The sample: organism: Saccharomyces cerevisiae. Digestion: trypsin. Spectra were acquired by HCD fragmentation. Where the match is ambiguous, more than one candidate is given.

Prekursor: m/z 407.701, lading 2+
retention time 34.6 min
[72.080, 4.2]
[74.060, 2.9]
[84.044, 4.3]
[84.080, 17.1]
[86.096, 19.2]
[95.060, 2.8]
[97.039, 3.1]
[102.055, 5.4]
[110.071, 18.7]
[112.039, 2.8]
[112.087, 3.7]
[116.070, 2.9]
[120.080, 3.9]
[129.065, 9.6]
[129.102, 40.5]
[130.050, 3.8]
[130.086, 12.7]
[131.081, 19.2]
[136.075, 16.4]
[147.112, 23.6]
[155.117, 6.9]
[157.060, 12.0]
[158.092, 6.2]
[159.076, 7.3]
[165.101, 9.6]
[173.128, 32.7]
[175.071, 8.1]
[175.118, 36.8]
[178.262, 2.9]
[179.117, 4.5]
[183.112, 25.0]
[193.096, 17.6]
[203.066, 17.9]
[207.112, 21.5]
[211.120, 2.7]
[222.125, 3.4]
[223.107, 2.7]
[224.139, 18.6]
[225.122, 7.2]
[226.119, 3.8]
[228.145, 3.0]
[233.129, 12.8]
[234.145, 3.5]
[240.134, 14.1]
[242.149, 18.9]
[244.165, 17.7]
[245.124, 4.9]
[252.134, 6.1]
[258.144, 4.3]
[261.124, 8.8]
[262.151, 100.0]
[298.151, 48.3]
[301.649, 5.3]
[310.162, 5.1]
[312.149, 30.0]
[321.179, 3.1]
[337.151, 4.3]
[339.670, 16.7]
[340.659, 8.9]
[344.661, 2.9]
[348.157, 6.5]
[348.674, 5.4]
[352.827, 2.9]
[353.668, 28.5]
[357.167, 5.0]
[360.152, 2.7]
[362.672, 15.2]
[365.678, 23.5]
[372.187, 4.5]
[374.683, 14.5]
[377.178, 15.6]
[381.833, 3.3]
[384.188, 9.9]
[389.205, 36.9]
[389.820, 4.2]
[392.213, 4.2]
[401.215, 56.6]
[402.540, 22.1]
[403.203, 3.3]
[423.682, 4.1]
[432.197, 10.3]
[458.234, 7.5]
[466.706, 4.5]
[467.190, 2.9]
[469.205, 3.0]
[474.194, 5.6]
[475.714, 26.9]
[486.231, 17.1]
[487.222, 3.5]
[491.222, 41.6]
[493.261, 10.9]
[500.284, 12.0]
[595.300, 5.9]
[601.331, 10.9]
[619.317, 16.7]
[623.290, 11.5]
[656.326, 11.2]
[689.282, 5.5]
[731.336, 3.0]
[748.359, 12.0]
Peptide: SAYTASSK, probable, 90%
Modifications: none | Matched intensity: 14% | Bond coverage: 6 of 7 | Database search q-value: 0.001 | Residues whose order the peaks leave open: S1-A2
Annotation:
m/z 147.112: y1
m/z 234.145: y2
m/z 321.179: y3
m/z 392.213: y4
m/z 493.261: y5
m/z 656.326: y6
m/z 159.076: b2
m/z 129.102: y1-H2O
m/z 130.086: y1-NH3
m/z 131.081: a2
m/z 74.060: Imm-T
m/z 84.080: Imm-K-NH3
m/z 136.075: Imm-Y